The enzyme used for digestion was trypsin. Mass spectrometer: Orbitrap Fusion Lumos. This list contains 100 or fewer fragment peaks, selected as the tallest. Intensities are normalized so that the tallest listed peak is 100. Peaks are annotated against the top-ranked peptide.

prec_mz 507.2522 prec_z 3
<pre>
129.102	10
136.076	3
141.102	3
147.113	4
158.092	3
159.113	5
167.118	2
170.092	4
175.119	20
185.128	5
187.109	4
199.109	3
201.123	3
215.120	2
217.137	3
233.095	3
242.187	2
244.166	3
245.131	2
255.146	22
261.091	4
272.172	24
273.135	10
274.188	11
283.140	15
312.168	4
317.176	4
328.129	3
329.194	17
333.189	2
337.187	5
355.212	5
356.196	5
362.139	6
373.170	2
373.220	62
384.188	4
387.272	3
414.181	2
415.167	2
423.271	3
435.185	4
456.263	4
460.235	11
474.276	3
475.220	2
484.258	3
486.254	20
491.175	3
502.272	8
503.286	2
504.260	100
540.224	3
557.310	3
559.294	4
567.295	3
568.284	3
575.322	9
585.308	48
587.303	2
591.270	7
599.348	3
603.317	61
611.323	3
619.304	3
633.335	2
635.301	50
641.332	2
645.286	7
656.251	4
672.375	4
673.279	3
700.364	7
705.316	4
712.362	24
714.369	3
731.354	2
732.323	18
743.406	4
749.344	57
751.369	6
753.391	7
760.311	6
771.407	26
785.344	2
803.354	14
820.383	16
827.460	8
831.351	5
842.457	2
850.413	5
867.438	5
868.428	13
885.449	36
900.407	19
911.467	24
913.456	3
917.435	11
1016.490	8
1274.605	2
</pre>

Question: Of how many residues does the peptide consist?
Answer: The peptide has 13 residues.

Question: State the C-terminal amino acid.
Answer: R, arginine.

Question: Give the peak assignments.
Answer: 175.12 is y1, 272.17 is y2, 504.26 is y4, 635.30 is y5, 749.34 is y6, 820.38 is y7, 917.44 is y8, 242.19 is b2, 502.27 is b4, 603.32 is b5, 700.36 is b6, 771.41 is b7, 885.45 is b8, 1016.49 is b9, 158.09 is y1-NH3, 255.15 is y2-NH3, 486.25 is y4-H2O, 732.32 is y6-NH3, 803.35 is y7-NH3, 900.41 is y8-NH3, 355.21 is b3-H2O, 484.26 is b4-H2O, 585.31 is b5-H2O, 753.39 is b7-H2O, 867.44 is b8-H2O, 868.43 is b8-NH3, 474.28 is a4, 575.32 is a5, 672.38 is a6, 199.11 is int TP, 217.14 is int LM-CO, 233.10 is int MT, 245.13 is int LM, 261.09 is int ME, 283.14 is int PAN, 362.14 is int MET, 384.19 is int TPAN, 414.18 is int PANM, 475.22 is int LMET

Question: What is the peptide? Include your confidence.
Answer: KLMETPANMMTPR (high, 99%)